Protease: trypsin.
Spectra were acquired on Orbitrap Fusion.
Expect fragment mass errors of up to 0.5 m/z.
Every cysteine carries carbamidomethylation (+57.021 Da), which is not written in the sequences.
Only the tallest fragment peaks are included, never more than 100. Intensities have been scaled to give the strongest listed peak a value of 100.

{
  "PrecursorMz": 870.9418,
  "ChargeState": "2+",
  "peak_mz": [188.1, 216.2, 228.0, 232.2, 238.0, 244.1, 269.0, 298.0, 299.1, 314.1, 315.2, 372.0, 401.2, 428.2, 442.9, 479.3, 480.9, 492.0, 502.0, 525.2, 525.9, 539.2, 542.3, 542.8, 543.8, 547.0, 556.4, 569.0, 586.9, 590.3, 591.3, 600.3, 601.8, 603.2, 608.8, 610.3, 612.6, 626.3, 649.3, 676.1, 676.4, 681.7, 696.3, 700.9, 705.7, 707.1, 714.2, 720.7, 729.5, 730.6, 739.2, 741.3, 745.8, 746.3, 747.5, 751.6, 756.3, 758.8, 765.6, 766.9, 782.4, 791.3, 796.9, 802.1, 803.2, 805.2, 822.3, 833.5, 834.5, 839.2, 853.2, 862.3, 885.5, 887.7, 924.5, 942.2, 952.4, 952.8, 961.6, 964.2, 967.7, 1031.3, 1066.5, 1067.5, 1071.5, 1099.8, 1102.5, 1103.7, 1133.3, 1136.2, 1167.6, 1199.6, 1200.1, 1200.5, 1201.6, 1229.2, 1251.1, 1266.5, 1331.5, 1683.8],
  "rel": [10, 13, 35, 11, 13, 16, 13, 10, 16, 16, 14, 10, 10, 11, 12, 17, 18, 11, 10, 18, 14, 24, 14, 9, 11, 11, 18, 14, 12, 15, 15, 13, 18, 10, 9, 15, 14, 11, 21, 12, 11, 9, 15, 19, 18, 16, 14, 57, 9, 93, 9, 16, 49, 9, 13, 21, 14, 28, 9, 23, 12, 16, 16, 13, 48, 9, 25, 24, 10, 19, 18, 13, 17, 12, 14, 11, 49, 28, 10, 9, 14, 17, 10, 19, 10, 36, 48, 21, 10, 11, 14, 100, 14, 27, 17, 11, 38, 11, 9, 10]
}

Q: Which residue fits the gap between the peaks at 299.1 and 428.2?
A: Difference 129.1, in line with glutamate (E) (residue mass 129.0).

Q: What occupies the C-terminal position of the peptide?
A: Lysine (K).

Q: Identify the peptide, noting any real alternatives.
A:
1. INAENPPATQDATAVTK | secure, 99%

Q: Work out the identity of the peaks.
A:
1199.6 y12
1102.5 y11
228.0 b2
833.5 y8
1103.7 y11 isotope
525.2 b5-NH3
299.1 b3
590.3 y6
542.3 b5
600.3 y12 2+
428.2 b4
401.2 y4-NH3
834.5 y8 isotope